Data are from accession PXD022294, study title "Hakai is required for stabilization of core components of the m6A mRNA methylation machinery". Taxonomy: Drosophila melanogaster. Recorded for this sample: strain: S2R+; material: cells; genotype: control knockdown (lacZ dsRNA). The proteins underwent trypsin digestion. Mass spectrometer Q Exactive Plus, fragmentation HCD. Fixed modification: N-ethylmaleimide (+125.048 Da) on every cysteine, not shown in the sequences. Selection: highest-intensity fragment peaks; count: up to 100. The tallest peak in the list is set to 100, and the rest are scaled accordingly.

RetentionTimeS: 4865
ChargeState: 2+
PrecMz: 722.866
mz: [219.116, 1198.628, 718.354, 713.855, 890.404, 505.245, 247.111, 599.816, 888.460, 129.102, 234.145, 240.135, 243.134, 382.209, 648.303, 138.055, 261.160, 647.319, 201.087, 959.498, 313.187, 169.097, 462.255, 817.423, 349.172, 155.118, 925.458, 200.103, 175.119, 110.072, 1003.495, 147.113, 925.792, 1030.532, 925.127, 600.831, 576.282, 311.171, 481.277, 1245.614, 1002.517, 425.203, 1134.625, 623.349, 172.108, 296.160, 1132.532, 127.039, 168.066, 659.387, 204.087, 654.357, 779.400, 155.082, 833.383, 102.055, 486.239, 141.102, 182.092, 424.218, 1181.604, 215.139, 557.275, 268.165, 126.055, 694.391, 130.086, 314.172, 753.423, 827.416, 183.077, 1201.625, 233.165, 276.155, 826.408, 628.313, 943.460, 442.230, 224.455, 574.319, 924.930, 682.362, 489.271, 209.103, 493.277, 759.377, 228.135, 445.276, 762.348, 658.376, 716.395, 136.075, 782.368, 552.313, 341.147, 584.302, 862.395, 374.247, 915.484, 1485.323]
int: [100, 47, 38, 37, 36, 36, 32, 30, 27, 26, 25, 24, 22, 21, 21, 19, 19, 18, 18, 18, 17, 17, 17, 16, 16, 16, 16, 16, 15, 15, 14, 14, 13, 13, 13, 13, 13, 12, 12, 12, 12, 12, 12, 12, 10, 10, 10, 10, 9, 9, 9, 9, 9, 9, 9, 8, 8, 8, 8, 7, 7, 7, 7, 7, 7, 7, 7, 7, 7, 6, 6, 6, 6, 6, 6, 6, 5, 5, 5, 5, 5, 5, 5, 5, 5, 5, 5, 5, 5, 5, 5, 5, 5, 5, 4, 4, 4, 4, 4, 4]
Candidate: M[Oxidation]VPAAAAVAAAPM[Oxidation]GGK
Confidence in the match: 99%
Backbone bonds with an ion: 10 of 15
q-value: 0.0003
Source protein: Twenty-four, isoform B (tyf, Q9W4M7)
Neutral mass: 1443.717 Da
Stretches of unproven order: M1-V2, P3-A4, P12-G15
Fragment annotation: 219.116: a2, 1198.628: y14, 718.354: y8, 505.245: y5, 247.111: b2, 599.816: y14 2+, 888.460: y10, 129.102: y1-H2O, 240.135: int(PAA), 382.209: int(PAAAA), 647.319: y7, 959.498: y11, 313.187: int(AAAV), 817.423: y9, 147.113: y1, 1030.532: y12, 576.282: y6, 311.171: int(PAAA), 481.277: int(PAAAAV), 1134.625: y14-CH4SO, 654.357: y8-CH4SO, 486.239: b5, 1181.604: y14-NH3, 557.275: b6, 268.165: int(VPA), 130.086: y1-NH3, 753.423: y9-CH4SO, 628.313: b7, 493.277: b6-CH4SO